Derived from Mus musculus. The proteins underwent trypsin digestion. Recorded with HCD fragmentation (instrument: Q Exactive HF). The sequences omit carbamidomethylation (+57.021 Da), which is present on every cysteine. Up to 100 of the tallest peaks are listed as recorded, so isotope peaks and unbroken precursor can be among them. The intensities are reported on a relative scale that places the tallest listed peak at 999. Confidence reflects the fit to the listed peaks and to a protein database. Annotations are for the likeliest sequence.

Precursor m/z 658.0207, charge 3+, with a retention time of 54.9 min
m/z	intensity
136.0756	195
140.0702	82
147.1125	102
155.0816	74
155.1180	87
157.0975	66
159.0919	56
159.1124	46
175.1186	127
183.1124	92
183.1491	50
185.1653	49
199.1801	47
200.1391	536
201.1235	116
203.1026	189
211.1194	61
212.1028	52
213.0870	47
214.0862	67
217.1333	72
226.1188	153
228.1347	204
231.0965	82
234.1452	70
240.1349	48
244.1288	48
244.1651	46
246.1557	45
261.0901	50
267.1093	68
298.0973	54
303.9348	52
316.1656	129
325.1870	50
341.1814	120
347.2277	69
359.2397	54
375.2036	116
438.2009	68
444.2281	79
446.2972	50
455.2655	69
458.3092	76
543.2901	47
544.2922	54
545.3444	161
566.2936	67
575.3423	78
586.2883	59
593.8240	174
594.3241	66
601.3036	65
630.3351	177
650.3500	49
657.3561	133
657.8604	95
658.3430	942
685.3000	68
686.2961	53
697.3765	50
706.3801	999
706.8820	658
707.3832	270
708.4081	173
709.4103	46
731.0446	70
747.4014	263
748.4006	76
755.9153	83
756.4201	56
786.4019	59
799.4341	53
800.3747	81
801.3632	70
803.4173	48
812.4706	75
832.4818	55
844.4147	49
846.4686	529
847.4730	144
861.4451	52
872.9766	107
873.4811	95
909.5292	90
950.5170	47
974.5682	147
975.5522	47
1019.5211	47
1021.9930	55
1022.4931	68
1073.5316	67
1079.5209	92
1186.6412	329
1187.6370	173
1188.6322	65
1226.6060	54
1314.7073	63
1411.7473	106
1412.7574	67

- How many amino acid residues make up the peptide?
  The peptide is 19 residues long.

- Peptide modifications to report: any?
  No modification to report.

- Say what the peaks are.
  155.0816 → int(PG)
175.1186 → y1
183.1124 → int(TV-H2O)
200.1391 → a2
201.1235 → int(TV)
213.0870 → int(PD)
226.1188 → int(PGA)
228.1347 → b2
244.1288 → int(DK)
325.1870 → int(VPGA)
341.1814 → int(PDK)
375.2036 → b3
438.2009 → int(PGAPD)
444.2281 → b4-H2O
543.2901 → b5-H2O
566.2936 → int(PGAPDK)
593.8240 → y11^2
594.3241 → y11^2 13C
697.3765 → b7-H2O
706.3801 → y14^2
706.8820 → y14^2 13C
707.3832 → y14^2 13C2
747.4014 → y15-NH3^2
755.9153 → y15^2
756.4201 → y15^2 13C
786.4019 → b8
799.4341 → y16^2
846.4686 → y8
847.4730 → y8 13C
872.9766 → y17^2
873.4811 → y17^2 13C
974.5682 → y9
1186.6412 → y11
1187.6370 → y11 13C
1188.6322 → y11 13C2
1314.7073 → y13
1411.7473 → y14
1412.7574 → y14 13C

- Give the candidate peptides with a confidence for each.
  NLFSVPGAPDKPTVSSVTR
Assignment confidence: firm

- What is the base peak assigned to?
  For m/z 706.3801, the assignment is y14^2: the last 14 residues (PGAPDKPTVSSVTR), charge 2+.

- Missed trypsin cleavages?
  None present.

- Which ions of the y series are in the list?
  y1, y8, y9, y11, y13, y14, y15, y16 and y17.